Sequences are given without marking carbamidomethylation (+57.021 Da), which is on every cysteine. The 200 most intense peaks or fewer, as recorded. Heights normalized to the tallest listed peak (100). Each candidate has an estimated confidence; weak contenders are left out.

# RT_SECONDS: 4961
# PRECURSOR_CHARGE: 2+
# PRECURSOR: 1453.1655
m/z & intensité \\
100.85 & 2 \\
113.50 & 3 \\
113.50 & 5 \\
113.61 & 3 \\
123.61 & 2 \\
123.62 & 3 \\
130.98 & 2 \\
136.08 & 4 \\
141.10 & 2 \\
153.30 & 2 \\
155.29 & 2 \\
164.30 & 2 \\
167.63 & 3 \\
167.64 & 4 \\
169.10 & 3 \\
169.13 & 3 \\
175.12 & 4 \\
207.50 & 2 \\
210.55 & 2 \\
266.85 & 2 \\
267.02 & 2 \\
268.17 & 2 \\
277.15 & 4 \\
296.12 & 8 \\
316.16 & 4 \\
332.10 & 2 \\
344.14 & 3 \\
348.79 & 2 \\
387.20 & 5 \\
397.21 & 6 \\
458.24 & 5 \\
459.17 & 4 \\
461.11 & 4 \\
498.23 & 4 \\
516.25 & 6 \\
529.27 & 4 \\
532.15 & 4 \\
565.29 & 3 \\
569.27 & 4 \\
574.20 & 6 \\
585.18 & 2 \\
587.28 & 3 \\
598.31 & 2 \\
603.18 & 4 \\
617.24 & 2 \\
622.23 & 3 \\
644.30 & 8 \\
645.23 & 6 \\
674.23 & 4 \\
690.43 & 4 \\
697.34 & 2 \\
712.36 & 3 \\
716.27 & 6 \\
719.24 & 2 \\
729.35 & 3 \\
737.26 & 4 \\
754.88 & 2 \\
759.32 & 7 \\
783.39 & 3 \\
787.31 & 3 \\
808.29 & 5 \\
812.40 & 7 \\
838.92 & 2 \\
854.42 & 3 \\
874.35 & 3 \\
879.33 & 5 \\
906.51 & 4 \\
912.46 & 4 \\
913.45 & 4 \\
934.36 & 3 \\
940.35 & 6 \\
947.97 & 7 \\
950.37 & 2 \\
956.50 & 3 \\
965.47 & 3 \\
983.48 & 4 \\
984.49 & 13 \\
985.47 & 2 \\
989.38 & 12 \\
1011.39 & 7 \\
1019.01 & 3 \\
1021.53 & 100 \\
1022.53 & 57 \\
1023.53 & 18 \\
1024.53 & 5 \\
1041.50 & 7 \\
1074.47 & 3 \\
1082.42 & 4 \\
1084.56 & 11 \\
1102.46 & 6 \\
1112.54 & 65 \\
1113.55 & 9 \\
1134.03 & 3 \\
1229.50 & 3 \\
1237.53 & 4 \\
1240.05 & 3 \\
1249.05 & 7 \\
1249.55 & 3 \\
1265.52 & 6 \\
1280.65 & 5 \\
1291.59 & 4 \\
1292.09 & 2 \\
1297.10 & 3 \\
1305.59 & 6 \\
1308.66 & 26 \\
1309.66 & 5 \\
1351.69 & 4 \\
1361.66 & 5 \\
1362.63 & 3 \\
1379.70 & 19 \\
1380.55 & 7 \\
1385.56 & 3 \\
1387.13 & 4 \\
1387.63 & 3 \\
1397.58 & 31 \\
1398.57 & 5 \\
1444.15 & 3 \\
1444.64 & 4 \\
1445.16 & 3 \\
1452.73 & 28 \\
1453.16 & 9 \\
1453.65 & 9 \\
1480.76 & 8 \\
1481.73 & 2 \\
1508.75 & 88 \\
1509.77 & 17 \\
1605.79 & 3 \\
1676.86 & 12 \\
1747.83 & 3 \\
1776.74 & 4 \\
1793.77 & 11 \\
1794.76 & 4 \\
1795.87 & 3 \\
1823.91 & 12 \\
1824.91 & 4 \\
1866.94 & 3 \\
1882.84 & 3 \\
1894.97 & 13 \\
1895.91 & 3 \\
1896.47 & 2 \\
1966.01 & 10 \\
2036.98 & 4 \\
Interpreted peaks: 136.08 imm. Y, 141.10 internal-PA-CO, 169.10 internal-PA, 268.17 internal-APV, 277.15 internal-LY, 296.12 y2, 316.16 internal-PAF, 344.14 internal-DDL, 387.20 internal-PAFA, 397.21 internal-PVAE, 458.24 internal-PAFAA, 459.17 internal-DDDL, 461.11 internal-DDDD, 516.25 b4, 529.27 internal-PAFAAA, 565.29 internal-PVAEPA, 622.23 y5-NH3, 737.26 y6-NH3, 754.88 b15(2+), 812.40 b7, 838.92 b17(2+), 912.46 b18(2+), 913.45 b8, 940.35 y8, 947.97 b19(2+), 956.50 a9, 983.48 b20(2+), 984.49 b9, 1011.39 y9, 1019.01 b21(2+), 1041.50 b10, 1082.42 y10, 1112.54 b11, 1113.55 b11 13C, 1134.03 b23(2+), 1229.50 y11, 1240.05 b25-H2O(2+), 1249.05 b25(2+), 1249.55 b25(2+) 13C, 1297.10 b26-NH3(2+), 1305.59 b26(2+), 1308.66 b13, 1309.66 b13 13C, 1361.66 b14-H2O, 1379.70 b14, 1380.55 y13-NH3, 1387.13 b27(2+), 1387.63 b27(2+) 13C, 1397.58 y13, 1444.15 p-H2O(2+), 1453.16 p(2+), 1453.65 p(2+) 13C, 1508.75 b15, 1605.79 b16, 1676.86 b17, 1776.74 y17-NH3, 1793.77 y17, 1794.76 y17 13C, 1823.91 b18, 1824.91 b18 13C, 1866.94 a19, 1894.97 b19, 1966.01 b20, 2036.98 b21
Interpretation: FPDRPAQTAGAPVAEPAFAAADDDDLYN
ID confidence: 99%
Mods: none
Elemental formula: C128H185N33O45
Monoisotopic mass: 2904.3202 Da
Precursor error: -1.3 ppm
Matched intensity: 53%
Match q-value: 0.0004
Source protein: Uncharacterized protein (Mp_1g02450, A0AAF6AKQ7)
Protein's organism: Marchantia polymorpha
Observed mass: 2904.316 Da
Order not shown by the fragments: F1-R4, P5-Q7, P12-V13

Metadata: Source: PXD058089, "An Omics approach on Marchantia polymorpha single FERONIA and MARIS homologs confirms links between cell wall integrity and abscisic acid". Sample species: Marchantia polymorpha. Sample conditions: run type: fraction series; material: thallus with rhizoids; pooled conditions: Tak-1, Tak-2, Mpfer-1, Mpmri-1; extract: strong cation exchange fractionation; fraction: SCX fraction 5. Peptides were produced with trypsin as the protease. Fragmentation was carried out by HCD, with Q Exactive Plus as the instrument.